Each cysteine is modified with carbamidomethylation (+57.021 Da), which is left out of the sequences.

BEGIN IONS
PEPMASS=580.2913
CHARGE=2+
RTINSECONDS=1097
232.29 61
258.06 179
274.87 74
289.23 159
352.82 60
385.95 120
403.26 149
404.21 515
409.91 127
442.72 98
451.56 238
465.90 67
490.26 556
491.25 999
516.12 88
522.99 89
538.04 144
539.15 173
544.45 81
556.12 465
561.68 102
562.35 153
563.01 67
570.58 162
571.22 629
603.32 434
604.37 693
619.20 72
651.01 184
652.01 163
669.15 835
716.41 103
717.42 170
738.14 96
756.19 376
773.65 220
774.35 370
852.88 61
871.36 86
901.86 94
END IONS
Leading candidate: AGEQGLLSN(+0.98)GGR (high, 98%)
Precursor error: +4.4 ppm; Matched intensity: 62%; Bond coverage: 9 of 11; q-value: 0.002; Protein: Phosphoribosylamine--glycine ligase (purD, A0A2T5IIJ8); Residues: 367-378; Organism: Trichococcus patagoniensis; Observed mass: 1158.568 Da
Ion assignments: 232.29 (y_2), 258.06 (b_3), 289.23 (y_3), 385.95 (b_4), 404.21 (y_4), 491.25 (y_5), 516.12 (y_10 2+), 539.15 (b_6-NH3), 556.12 (b_6), 571.22 (parent-H2O 2+), 604.37 (y_6), 669.15 (b_7), 717.42 (y_7), 756.19 (b_8), 774.35 (y_8), 871.36 (b_9)

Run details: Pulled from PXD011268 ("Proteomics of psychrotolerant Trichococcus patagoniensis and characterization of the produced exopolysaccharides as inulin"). The sample was prepared from Trichococcus patagoniensis. Experimental condition: strain: DSM 18806T; material: cells; treatment: growth at 30 °C; extract: French press lysate, in-gel tryptic digest; fraction: gel slice b. Proteins were cut into peptides with trypsin. Instrument: LTQ Orbitrap (fragmentation by CID). Fragments were measured at unit resolution, so match them within 0.5 m/z.